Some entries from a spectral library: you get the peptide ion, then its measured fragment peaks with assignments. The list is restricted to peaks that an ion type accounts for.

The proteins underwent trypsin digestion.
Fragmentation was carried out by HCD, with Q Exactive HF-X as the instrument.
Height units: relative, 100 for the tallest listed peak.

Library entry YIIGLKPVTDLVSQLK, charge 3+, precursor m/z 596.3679
101.073 2 immonium Q
129.104 81 y1-H2O
130.088 2 y1-NH3
136.077 65 immonium Y
143.120 2 int. IG-CO
147.115 5 y1
169.136 2 int. PV-CO
171.115 4 int. IG
197.131 2 int. PV
199.183 2 int. II-CO
201.126 2 int. VT
216.100 3 int. SQ
227.178 1 int. II
242.189 9 y2-H2O
249.163 100 a2
260.200 6 y2
277.158 34 b2
284.201 5 int. IIG
299.212 4 int. GLK
329.185 1 int. SQL
330.169 1 int. TDL
370.249 1 y3-H2O
371.232 2 y3-NH3
412.298 4 int. IGLK
413.207 2 int. PVTD
447.264 2 b4
475.293 18 y4
526.290 2 int. PVTDL
550.330 3 y10++
560.352 1 b5
574.363 15 y5
605.366 2 y11-H2O++
605.868 2 y11-NH3++
614.376 9 y11++
625.363 2 int. PVTDLV
671.417 1 b6-NH3
687.448 7 y6
699.430 10 y13++
746.967 2 y14-H2O++
747.468 2 y14-H2O++ isotope
755.973 39 y14++
802.478 6 y7
812.512 3 y15++
903.527 6 y8
1002.594 2 y9
1081.629 2 y10-H2O
1082.625 2 y10-H2O isotope
1099.648 53 y10
1227.748 1 y11
Confidence: confident

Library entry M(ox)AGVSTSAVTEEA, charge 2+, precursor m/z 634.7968
102.057 44 immonium E
155.083 7 b2-CH4SO
191.087 9 a2
201.090 100 y2-H2O
219.081 16 b2
219.100 25 y2
276.105 9 b3
330.133 13 y3-H2O
347.180 17 a4
348.140 6 y3
375.174 21 b4
431.183 8 y4-H2O
444.195 7 b5-H2O
449.193 11 y4
462.205 7 b5
632.282 8 b7-H2O
657.330 6 b8-CH4SO
703.314 16 b8-H2O
721.325 27 b8
802.383 8 b9-H2O
820.394 13 b9
903.436 14 b10-H2O
Confidence: confident

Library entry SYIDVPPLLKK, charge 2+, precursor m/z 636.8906
129.104 58 y1-H2O
130.088 37 y1-NH3
136.077 24 immonium Y
147.115 79 y1
223.110 100 a2
251.106 69 b2
364.190 9 b3
479.219 23 b4
593.374 49 y10++
598.436 8 y5
695.490 97 y6
794.557 17 y7
909.591 35 y8
1022.674 23 y9
Confidence: confident